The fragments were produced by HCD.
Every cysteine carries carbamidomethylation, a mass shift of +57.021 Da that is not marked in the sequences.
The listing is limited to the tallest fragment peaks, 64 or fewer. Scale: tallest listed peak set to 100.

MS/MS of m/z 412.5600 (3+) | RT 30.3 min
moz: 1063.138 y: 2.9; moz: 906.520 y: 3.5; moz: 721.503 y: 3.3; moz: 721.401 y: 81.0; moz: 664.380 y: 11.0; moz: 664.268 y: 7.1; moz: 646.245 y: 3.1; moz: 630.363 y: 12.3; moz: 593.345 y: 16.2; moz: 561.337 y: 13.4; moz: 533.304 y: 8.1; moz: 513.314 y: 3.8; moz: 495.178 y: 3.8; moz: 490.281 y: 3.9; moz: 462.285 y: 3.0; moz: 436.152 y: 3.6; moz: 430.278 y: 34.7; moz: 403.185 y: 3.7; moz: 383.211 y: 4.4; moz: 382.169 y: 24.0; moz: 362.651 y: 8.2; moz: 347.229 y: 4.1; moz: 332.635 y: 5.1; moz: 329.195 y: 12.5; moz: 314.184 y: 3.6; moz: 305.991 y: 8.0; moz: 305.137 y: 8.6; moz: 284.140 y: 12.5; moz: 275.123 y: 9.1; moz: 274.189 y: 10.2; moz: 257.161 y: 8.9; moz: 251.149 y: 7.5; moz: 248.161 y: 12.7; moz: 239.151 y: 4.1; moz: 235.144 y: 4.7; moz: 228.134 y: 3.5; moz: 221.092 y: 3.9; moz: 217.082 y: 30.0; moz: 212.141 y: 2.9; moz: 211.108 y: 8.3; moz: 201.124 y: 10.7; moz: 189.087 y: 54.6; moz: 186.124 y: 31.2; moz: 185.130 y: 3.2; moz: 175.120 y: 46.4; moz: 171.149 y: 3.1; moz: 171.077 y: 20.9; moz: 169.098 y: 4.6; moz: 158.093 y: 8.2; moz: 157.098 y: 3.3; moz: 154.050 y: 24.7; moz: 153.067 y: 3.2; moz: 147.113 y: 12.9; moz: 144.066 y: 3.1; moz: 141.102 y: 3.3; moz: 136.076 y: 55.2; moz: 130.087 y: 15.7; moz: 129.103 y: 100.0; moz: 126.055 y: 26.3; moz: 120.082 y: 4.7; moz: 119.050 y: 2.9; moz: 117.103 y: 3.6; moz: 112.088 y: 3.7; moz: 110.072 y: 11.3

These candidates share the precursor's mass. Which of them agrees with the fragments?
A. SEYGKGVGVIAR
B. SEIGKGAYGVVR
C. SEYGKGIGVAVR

B = SEIGKGAYGVVR. Counting the matched b and y ions gives 2 for A, 8 for B and 3 for C.

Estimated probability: 90%
Annotation: 112.088: immonium R-17, 129.103: GV-28 internal, 136.076: immonium Y, 157.098: GV internal, 158.093: y1-17, 175.120: y1, 186.124: GK internal, 189.087: a2, 217.082: b2, 221.092: YG internal, 257.161: y2-17, 274.189: y2, 314.184: GKGA internal, 430.278: y4, 593.345: y5, 664.380: y6, 721.401: y7, 906.520: y9